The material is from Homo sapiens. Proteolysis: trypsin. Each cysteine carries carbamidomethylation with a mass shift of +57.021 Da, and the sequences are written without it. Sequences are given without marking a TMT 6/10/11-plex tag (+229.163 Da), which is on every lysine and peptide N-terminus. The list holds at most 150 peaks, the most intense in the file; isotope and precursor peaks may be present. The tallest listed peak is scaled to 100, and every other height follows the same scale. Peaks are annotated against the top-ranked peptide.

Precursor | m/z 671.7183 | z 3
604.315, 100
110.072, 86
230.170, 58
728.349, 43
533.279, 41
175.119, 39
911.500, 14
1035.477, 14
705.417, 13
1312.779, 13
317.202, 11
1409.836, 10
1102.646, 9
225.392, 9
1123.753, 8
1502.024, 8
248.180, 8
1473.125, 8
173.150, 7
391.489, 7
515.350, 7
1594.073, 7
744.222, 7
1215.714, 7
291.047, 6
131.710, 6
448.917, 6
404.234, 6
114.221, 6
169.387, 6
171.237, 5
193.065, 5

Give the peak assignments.
y1 175.12, y7 1102.65, y8 1215.71, y9 1312.78, y10 1409.84, y10(2+) 705.42, b1 317.20, b2 404.23, b3 533.28, b4 604.32, b7 911.50, y2-NH3 515.35, cleaved tag 230.17

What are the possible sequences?
SSEAPPLINEDVKR - almost certain, 99%

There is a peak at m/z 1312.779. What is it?
m/z 1312.779 is identified as y9, representing the last 9 residues (PLINEDVKR), charge 1+.

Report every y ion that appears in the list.
y1, y7, y8, y9 and y10.

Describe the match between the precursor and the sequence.
The expected m/z is 671.7175, making the error +1.1 ppm.